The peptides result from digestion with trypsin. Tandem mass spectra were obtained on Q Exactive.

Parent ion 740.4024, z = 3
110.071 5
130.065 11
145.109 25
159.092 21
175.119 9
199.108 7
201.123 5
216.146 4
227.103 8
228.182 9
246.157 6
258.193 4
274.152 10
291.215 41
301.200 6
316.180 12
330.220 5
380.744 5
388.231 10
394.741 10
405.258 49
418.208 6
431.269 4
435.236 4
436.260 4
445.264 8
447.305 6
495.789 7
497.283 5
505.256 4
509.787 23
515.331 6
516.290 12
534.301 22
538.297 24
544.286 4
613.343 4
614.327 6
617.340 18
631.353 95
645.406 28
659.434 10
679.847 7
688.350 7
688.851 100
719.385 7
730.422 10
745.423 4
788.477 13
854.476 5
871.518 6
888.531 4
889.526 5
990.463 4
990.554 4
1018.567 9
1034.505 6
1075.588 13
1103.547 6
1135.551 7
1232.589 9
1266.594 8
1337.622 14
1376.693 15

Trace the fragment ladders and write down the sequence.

The 3+ precursor ion, m/z 740.4024, has neutral mass 2218.185 Da.

Series: y; read from: C-terminus; start: water plus a proton (19.018):
y1 291.215: +272.197 = K(+144.10)
y2 405.258: +114.043 = N
y3 534.301: +129.043 = E
y4 631.353: +97.052 = P
y5 730.422: +99.069 = V
MH+ - last y ion: 1488.77 = residues left unassigned

Here is the b series, read from the N-terminus and starting from a proton (1.007):
b1 274.152: +273.145 = E with the terminal +144.10
b3 659.434: +385.282 = perhaps K(+144.10) + L/I (order unknown)
b4 788.477: +129.043 = E
b5 889.526: +101.049 = T
b6 1018.567: +129.041 = E
b7 1075.588: +57.021 = G
b9 1376.693: +301.105 = perhaps D + W (order unknown)

Given the precursor mass, the b ion at 1376.693 and the y ion at 730.422 break bonds that are 113.08 apart: L/I

What the steps support is [+144.1021]-E[gap 385.282]ETEG[gap 301.105]LVPENK[+144.1021]; they leave the rest open. I and L are not distinguished.

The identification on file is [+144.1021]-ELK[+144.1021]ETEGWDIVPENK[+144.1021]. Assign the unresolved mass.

385.282 Da is LK[+144.1021], whose residues add up to 385.281.
301.105 Da is WD, whose residues add up to 301.106.
Its calculated mass is 2218.185 Da, and the precursor gives 2218.185.

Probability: 99%
Peak annotations: {"b9++": 688.851, "y4+": 631.353, "y2+": 405.258, "y1+": 291.215, "cleaved tag": 145.109, "b7++": 538.297, "b6++": 509.787, "y3+": 534.301, "immonium W": 159.092, "b9+": 1376.693, "b7+": 1075.588, "b4+": 788.477, "y4++": 316.180, "y3-H2O+": 516.290, "y2-NH3+": 388.231, "b3+": 659.434, "y5+": 730.422, "b4++": 394.741, "b1+": 274.152, "b6+": 1018.567, "b5++": 445.264, "internal PE": 227.103, "internal PE-CO": 199.108, "b9-H2O++": 679.847, "a1+": 246.157, "b5-H2O+": 871.518, "internal LK[+144.1021]E": 515.331, "y4-NH3+": 614.327, "b3++": 330.220, "b5+": 889.526, "b5-H2O++": 436.260, "y4-H2O+": 613.343}